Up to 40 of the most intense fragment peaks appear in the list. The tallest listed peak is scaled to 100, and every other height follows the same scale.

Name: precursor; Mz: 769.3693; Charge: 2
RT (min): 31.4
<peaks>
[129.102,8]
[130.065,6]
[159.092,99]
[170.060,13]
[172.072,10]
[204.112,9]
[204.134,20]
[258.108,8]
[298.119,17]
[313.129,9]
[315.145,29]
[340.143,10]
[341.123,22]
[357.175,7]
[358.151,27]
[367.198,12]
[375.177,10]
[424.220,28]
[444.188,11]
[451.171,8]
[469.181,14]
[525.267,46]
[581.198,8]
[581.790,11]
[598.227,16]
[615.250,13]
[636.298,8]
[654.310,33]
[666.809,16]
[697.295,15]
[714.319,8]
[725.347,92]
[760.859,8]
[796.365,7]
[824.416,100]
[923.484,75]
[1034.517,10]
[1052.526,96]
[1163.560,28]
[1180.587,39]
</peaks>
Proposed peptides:
- GNWQEVVAETGYGK, probability 99%
Formula: C68H100N18O23
Mass error: +2.1 ppm
Explained intensity: 90%
Bonds covered: 11 of 13
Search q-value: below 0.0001
Protein match: Glucose-methanol-choline oxidoreductase (Celly_1667, F0RAT5)
Residues: 399-412
Species: Cellulophaga lytica
Precursor neutral mass: 1536.724 Da
Residues the ladder does not order: G1-N2, G13-K14
Fragment annotation: 129.102 (y1-18); 159.092 (imm. W); 172.072 (b2); 204.134 (y2); 258.108 (int. QE); 315.145 (int. WQ); 340.143 (b3-18); 341.123 (b3-17); 357.175 (int. QEV); 358.151 (b3); 367.198 (y3); 424.220 (y4); 444.188 (int. WQE); 469.181 (b4-17); 525.267 (y5); 581.790 (y11-18^2+); 598.227 (b5-17); 615.250 (b5); 636.298 (y6-18); 654.310 (y6); 697.295 (b6-17); 714.319 (b6); 725.347 (y7); 760.859 (prec-17^2+); 796.365 (b7-17); 824.416 (y8); 923.484 (y9); 1034.517 (y10-18); 1052.526 (y10); 1163.560 (y11-17); 1180.587 (y11)

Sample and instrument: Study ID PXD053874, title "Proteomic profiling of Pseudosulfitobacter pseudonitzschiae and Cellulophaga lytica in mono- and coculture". Organisms in this study: Cellulophaga lytica and Pseudosulfitobacter pseudonitzschiae. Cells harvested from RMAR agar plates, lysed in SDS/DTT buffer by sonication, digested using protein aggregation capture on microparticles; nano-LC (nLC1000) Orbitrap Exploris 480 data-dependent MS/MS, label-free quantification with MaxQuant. Sample details: material: cells from agar colonies; medium: RMAR agar (1.2% agar). The proteins were cleaved with trypsin. MS2 spectra: HCD, acquired on Orbitrap Exploris 480.